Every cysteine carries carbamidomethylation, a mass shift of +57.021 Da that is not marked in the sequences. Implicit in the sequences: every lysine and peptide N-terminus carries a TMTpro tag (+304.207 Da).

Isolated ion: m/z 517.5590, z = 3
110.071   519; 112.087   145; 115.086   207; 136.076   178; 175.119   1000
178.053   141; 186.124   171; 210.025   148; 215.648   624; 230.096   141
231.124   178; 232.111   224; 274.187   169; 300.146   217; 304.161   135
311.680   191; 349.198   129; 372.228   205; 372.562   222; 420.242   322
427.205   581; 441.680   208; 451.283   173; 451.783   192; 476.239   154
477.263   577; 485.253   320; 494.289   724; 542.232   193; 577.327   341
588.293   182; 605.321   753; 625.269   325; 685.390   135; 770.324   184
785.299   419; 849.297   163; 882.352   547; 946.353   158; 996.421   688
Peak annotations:
175.12 → y1
427.21 → y3
542.23 → y4
849.30 → y6
946.35 → y7
420.24 → b1
477.26 → b2
605.32 → b3
625.27 → y5-CH4SO
785.30 → y6-CH4SO
882.35 → y7-CH4SO
588.29 → b3-NH3
577.33 → a3
110.07 → immonium H
112.09 → immonium R-NH3
Sequences that fit:
#1 DGQPCM[Oxidation]DHDR (0.99)
Elemental formula: C54[13C]7H96N18[15N]2O23S2 | Mass error: -1.4 ppm | Explained intensity: 51% | Bond coverage: 7 of 9 | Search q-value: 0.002 | From protein: Leucine--tRNA ligase, cytoplasmic (Lars1, Q8BMJ2) | Residues: 246-255 | Species: Mus musculus

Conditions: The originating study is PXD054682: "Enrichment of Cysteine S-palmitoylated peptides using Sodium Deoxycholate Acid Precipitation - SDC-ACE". Species in the dataset: Acyrthosiphon pisum and Mus musculus. Sample details: material: tissue membrane protein fraction (pooled TMT mix of six tissues); tmt channels: kidney, heart, brain, liver, brown adipose tissue, white adipose tissue (2 replicates each), tissue mixture; extract: SDC-ACE enriched de-palmitoylated peptides; method: TMTpro labelling, high pH RP fractionation, Orbitrap Exploris 480, HCD; fraction: high pH fraction 04. enzyme=trypsin. Fragmentation method: HCD.